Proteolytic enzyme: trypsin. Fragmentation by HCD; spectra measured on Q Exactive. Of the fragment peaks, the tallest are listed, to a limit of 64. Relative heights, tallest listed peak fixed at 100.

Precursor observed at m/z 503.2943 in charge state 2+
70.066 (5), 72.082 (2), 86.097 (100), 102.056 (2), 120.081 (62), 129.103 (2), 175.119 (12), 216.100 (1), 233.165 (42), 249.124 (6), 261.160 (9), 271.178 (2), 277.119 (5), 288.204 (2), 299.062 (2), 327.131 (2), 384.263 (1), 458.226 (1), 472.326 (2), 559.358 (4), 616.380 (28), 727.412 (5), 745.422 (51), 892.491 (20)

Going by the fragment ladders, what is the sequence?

In neutral form, the 2+ precursor at m/z 503.2943 has a mass of 1004.574 Da.

y series | from C-terminus | start H2O + H+ (19.018):
y1 175.119: +156.101 = R
y2 288.204: +113.085 = L/I
y4 472.326: +184.122 = maybe A + L/I; order not shown
y5 559.358: +87.032 = S
y6 616.380: +57.022 = G
y7 745.422: +129.042 = E
y8 892.491: +147.069 = F
Delta mass, final y ion to intact peptide (MH+): 113.09 = L/I

From these steps alone: LFEGS[gap 184.122]LR. I and L are not distinguished.

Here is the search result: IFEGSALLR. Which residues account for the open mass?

AL accounts for the 184.122 gap (calc. 184.121).
Peptide mass: 1004.565 Da (calculated).

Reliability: 99%
Peak identities: y1 (175.12), y2 (288.20), y4 (472.33), y5 (559.36), y6 (616.38), y7 (745.42), y8 (892.49), b2 (261.16), y2-NH3 (271.18), y3-NH3 (384.26), y7-H2O (727.41), a2 (233.17), internal GSA (216.10), internal FE-CO (249.12), internal FE (277.12), immonium L/I (86.10), immonium E (102.06), immonium F (120.08)